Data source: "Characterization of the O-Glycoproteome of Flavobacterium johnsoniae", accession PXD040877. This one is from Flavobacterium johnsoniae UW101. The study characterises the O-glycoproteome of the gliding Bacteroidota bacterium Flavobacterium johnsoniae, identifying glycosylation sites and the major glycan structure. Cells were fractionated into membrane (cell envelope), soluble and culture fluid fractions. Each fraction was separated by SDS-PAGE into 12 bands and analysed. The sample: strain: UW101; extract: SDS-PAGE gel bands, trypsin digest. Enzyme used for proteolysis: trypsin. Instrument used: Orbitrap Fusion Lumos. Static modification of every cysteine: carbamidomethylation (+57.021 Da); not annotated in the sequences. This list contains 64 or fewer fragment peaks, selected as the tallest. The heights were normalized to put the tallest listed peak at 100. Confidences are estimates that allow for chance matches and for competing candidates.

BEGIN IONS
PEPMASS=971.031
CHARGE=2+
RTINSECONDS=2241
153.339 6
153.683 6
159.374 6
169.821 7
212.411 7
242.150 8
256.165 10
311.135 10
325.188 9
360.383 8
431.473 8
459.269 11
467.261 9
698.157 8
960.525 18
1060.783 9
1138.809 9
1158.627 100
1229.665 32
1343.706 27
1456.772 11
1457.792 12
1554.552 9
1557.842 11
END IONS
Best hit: AALQTLNAPTPQYIGNIR [very likely]
Molecular formula: C86H141N25O26 | Share of listed intensity explained: 64% | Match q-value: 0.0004 | From protein: Carbohydrate binding module family 6 protein (Fjoh_3324, A5FEN6) | Location: 600-617 | Order not shown by the fragments: A1-L3, T5-L6, P9-T10, P11-I14, G15-R18
Peaks accounted for:
1158.63,y10
1229.67,y11
1343.71,y12
960.53,y8
459.27,y4
1557.84,y14
256.17,b3
467.26,b5-H2O
242.15,internal LQ